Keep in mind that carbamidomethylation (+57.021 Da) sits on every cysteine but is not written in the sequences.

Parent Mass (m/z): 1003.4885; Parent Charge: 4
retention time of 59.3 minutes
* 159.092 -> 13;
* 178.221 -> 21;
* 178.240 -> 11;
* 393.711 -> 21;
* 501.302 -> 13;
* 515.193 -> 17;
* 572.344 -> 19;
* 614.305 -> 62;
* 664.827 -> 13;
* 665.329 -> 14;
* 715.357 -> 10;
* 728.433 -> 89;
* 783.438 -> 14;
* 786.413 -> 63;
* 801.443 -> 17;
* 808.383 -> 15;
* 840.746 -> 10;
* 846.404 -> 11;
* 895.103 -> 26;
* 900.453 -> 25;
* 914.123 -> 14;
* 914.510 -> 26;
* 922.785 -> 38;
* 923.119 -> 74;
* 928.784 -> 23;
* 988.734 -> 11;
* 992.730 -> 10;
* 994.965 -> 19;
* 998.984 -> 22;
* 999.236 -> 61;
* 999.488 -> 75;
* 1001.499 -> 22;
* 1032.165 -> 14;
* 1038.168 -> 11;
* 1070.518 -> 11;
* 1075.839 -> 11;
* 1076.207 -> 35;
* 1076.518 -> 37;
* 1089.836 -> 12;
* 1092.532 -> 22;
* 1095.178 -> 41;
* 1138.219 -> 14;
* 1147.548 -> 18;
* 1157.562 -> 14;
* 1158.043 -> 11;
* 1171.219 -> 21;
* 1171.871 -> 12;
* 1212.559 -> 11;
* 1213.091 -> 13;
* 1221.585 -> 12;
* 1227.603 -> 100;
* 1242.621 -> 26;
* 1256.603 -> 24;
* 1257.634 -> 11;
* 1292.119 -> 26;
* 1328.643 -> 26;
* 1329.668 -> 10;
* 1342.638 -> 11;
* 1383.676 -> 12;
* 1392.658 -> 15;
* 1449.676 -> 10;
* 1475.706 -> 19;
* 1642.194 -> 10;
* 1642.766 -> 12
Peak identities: y7 at 786.413, y7(2+) at 393.711, y8 at 900.453, y9 at 1001.499, y11 at 1227.603, y11(2+) at 614.305, y12 at 1328.643, y12(2+) at 664.827, y13 at 1475.706, y19(2+) at 1092.532, y22(2+) at 1256.603, y23(2+) at 1292.119, y25(2+) at 1449.676, y28(3+) at 1095.178, b5 at 501.302, b6 at 572.344, b8 at 728.433, b12 at 1242.621, b22(3+) at 808.383, b24(3+) at 895.103, b25(2+) at 1392.658, b25(3+) at 928.784, b29(3+) at 1075.839, y21-NH3(2+) at 1212.559, b25-H2O(2+) at 1383.676, precursor-H2O(4+) at 998.984, precursor-NH3(4+) at 999.236, internal PCQE at 515.193, imm W at 159.092, y12(2+) M+1 at 665.329, precursor-NH3(4+) M+1 at 999.488
Interpretation: KATTVAGVPCQEWAAQEPHHHSIFTPETNPQSGLER
Probability: 0.90
Modified residues: only the fixed ones | Molecular formula: C174H264N52O56S | Calculated mass: 4009.9129 Da | Mass error: +3.0 ppm

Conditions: The protease here was trypsin. These are HCD spectra acquired on Orbitrap Fusion Lumos.